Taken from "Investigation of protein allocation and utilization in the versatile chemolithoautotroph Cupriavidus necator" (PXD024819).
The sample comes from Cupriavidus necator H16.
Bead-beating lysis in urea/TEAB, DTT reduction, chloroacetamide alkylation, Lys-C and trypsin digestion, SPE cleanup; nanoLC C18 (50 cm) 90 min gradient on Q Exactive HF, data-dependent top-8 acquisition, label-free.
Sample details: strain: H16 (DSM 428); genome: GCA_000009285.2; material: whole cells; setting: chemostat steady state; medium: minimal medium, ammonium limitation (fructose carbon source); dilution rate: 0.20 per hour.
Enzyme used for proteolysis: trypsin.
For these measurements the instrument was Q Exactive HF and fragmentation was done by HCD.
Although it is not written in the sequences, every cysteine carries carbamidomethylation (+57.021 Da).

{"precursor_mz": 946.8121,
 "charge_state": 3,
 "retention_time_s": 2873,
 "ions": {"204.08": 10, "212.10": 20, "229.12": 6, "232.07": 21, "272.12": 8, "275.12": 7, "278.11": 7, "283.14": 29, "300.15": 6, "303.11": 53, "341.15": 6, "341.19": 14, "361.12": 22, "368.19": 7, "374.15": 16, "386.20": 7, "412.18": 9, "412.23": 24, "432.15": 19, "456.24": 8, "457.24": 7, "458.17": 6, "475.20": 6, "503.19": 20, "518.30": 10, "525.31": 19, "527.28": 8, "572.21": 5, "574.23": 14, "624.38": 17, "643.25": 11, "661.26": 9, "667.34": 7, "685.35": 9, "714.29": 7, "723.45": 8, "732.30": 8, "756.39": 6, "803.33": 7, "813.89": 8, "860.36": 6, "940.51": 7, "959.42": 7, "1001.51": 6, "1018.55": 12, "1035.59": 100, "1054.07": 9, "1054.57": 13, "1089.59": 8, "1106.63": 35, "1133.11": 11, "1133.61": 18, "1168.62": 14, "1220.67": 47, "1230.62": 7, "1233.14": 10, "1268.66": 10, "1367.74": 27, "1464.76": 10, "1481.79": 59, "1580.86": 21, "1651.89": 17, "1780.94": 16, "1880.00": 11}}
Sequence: AACAEASAAGVVEAVNFNAPSQVVIAGHK - secure, 99%
Formula: C122H196N36O40S
Calculated mass: 2837.4130 Da
Error: +0.5 ppm
Intensity explained: 86%
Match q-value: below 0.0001
Taxon: Cupriavidus necator
Measured neutral mass: 2837.414 Da
Ions assigned:
341.19 y3
412.23 y4
525.31 y5
624.38 y6
723.45 y7
1035.59 y10
518.30 y10^2
1106.63 y11
1220.67 y12
1367.74 y13
1481.79 y14
1580.86 y15
1651.89 y16
1780.94 y17
1880.00 y18
940.51 y18^2
1018.55 y20^2
1054.07 y21^2
1089.59 y22^2
1133.11 y23^2
1168.62 y24^2
1233.14 y25^2
1268.66 y26^2
303.11 b3
374.15 b4
503.19 b5
574.23 b6
661.26 b7
732.30 b8
803.33 b9
860.36 b10
959.42 b11
1464.76 y14-NH3
643.25 b7-H2O
714.29 b8-H2O
275.12 a3
475.20 a5
204.08 internal AC-CO
229.12 internal VE
232.07 internal AC
272.12 internal AEA
283.14 internal NAP
300.15 internal VEA
361.12 internal CAE
432.15 internal ACAE
1054.57 y21^2 isotope
1133.61 y23^2 isotope